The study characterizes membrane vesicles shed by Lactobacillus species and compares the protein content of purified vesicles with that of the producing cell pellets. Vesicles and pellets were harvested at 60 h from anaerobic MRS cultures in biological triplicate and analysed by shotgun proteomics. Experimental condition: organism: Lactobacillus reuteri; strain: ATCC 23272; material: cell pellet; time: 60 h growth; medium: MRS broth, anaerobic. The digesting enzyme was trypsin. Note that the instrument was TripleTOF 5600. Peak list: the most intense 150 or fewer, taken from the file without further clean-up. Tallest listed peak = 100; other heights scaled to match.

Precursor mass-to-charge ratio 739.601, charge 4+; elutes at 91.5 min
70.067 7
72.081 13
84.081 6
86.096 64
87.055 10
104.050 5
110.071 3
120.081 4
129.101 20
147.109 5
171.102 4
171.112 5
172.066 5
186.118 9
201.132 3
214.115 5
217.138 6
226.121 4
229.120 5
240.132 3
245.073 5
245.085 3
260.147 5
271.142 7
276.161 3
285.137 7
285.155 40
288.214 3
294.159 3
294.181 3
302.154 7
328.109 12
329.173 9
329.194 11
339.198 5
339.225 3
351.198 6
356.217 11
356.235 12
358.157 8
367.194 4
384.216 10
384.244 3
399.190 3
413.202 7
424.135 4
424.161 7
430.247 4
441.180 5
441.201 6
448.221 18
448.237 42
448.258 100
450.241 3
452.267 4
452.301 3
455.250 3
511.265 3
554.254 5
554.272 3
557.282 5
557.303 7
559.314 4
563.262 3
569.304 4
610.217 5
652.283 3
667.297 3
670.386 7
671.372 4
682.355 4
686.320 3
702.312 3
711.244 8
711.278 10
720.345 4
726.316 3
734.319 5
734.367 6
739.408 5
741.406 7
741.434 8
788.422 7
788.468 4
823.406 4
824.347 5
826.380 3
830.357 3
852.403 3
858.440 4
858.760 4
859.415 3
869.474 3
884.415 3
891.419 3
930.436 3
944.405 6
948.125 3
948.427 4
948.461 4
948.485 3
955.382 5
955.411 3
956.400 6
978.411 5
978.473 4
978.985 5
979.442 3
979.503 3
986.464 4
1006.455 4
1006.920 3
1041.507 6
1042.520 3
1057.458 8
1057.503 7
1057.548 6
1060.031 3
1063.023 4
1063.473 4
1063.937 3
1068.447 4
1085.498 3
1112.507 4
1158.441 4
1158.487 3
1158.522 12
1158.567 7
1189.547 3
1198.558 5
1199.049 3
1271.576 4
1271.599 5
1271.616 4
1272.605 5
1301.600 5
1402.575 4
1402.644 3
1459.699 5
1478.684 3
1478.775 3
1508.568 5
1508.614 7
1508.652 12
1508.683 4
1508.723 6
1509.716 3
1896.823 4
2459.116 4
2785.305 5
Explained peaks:
147.109	y1 +K
294.181	y2 +F
351.198	y3 +G
448.258	y4 +P
563.262	y5 +D
734.367	y7 +GN
986.464	y9 +DH
1057.458	y10 +A
1158.522	y11 +T
1271.599	y12 +I
1402.644	y13 +M
978.473	y18^2
2459.116	y22
2785.305	y25 +NVL
948.125	y26^3 +G
171.112	b2 +LG
285.155	b3 +N
384.216	b4 +V
741.406	b7 +LDE
129.101	y1-18
430.247	y4-18
367.194	b4-17
271.142	int GNV
302.154	int PGF
328.109	int PDD
358.157	int LDE
424.161	int DHGN
441.201	int PDDL
554.272	int PDDLL
70.067	immonium P
72.081	immonium V
84.081	immonium K-17
86.096	immonium L/I
87.055	immonium N
104.050	immonium M
110.071	immonium H
120.081	immonium F
948.461	y26^3 iso1
978.985	y18^2 iso1
979.503	y18^2 iso2
1272.605	y12 iso1
First choice: LGNVLDEMKPDDLLMITADHGNDPGFK
Reliability: 99%
Competing matches: nothing close
PTMs: none
Chemical formula: C128H203N33O43S2
Calculated mass: 2954.4154 Da
Bonds covered: 18 of 26
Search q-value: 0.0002
Protein's organism: Limosilactobacillus reuteri